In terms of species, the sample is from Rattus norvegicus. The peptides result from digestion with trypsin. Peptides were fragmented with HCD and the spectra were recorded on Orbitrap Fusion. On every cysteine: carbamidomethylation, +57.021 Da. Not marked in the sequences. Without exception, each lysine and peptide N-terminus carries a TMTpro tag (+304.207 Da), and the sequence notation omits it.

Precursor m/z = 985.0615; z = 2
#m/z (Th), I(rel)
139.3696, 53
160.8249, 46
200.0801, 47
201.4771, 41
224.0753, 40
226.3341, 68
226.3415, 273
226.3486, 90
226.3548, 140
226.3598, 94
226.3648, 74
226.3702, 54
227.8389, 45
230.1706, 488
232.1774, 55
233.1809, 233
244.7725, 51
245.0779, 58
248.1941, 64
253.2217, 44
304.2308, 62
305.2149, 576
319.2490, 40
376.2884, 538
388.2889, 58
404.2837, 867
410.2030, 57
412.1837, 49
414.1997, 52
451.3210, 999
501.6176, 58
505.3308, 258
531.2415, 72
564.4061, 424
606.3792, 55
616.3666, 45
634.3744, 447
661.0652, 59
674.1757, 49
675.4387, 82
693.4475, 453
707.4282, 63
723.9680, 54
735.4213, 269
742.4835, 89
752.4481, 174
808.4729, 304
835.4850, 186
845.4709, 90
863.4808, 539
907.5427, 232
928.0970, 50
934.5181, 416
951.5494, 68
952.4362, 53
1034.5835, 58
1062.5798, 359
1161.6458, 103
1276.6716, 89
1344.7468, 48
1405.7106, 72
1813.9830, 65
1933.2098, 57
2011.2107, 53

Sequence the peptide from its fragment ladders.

A precursor at m/z 985.0615 with charge 2+ means a neutral mass of 1968.108 Da.

y series | from C-terminus | start H2O + H+ (19.018):
y1 451.3210: +432.3032 = K(+304.21)
y2 564.4061: +113.0851 = L/I
y3 693.4475: +129.0414 = E
y4 808.4729: +115.0254 = D
y5 907.5427: +99.0698 = V
What remains between the final y ion and the whole peptide (MH+)? 1061.57 = a gap (residues unknown)

b series read N-terminus first; origin at a proton (1.007):
b1 404.2837: +403.2764 = V with the terminal +304.21
b2 505.3308: +101.0471 = T
b3 634.3744: +129.0436 = E
b4 735.4213: +101.0469 = T
b5 863.4808: +128.0595 = Q
b6 934.5181: +71.0373 = A
b7 1062.5798: +128.0617 = Q
b8 1161.6458: +99.0660 = V
b9 1276.6716: +115.0258 = D
b10 1405.7106: +129.0390 = E
Final b -> MH+ less water: 545.39 = a gap that may be K(+304.21) + L/I (this step gives no order)

The matching peptide is VTETQAQVDELK; 1968.102 Da is its calculated mass. These steps cannot tell L from I.

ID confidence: 0.99
Peak labels: 245.08 [internal DE], 305.21 [whole tag], 376.29 [a1], 404.28 [b1], 414.20 [internal AQVD], 451.32 [y1], 505.33 [b2], 564.41 [y2], 606.38 [a3], 616.37 [b3-H2O], 634.37 [b3], 675.44 [y3-H2O], 693.45 [y3], 707.43 [a4], 735.42 [b4], 808.47 [y4], 835.49 [a5], 845.47 [b5-H2O], 863.48 [b5], 907.54 [y5], 934.52 [b6], 1034.58 [a7], 1062.58 [b7], 1161.65 [b8], 1276.67 [b9], 1405.71 [b10]